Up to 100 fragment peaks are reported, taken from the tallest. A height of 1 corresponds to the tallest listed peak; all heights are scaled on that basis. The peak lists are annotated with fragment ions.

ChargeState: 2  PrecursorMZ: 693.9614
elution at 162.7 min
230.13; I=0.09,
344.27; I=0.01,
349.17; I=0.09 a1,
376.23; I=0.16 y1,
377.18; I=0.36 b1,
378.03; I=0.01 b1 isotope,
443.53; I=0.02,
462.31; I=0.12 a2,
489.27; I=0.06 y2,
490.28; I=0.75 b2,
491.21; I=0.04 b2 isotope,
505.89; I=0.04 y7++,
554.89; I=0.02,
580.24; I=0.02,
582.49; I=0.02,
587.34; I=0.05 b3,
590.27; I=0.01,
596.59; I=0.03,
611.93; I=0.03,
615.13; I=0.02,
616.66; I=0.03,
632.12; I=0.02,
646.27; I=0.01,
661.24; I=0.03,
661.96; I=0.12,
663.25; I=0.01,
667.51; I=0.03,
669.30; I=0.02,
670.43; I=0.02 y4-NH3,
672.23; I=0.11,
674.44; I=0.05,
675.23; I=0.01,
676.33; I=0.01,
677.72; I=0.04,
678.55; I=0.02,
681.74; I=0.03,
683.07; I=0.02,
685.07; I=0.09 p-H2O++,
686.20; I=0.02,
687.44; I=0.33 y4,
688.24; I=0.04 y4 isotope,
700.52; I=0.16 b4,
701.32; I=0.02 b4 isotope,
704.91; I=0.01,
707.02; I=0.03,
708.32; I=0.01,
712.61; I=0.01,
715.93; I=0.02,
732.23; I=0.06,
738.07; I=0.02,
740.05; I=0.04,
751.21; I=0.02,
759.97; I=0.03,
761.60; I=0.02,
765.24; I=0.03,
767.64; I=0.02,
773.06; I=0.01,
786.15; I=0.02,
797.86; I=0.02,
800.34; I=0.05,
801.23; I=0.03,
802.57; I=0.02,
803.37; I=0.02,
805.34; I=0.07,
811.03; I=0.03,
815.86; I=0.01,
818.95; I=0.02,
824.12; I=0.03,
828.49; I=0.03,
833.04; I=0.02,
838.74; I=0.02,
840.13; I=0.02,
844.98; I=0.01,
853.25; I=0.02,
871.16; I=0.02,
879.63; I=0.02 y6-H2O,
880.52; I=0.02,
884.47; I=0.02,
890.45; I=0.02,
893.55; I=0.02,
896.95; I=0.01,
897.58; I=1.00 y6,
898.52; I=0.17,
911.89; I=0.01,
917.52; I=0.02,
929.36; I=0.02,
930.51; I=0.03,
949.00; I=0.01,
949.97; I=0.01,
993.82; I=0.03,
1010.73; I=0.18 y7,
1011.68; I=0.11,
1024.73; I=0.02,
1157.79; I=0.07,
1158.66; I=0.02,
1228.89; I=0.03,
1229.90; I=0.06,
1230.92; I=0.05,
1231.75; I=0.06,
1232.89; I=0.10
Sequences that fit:
- [TMT6plex]-FLPLPTIK[TMT6plex] - confident, 99%
PTMs: a TMT 6/10/11-plex tag on the N-terminus and a TMT 6/10/11-plex tag on K8 | Molecular formula: C63[13C]8H117N11[15N]2O14 | Calculated mass: 1385.9052 Da | Precursor error: +2.2 ppm | Matched intensity: 59% | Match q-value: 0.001 | Species: Homo sapiens | Neutral mass: 1385.908 Da | Residues the ladder does not order: P5-T6

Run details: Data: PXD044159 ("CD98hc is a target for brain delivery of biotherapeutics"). The biological material was derived from Homo sapiens. Digestion enzyme: trypsin. Spectra were recorded on Orbitrap Fusion using CID fragmentation. Low-resolution MS/MS; allow 0.5 m/z on fragment masses.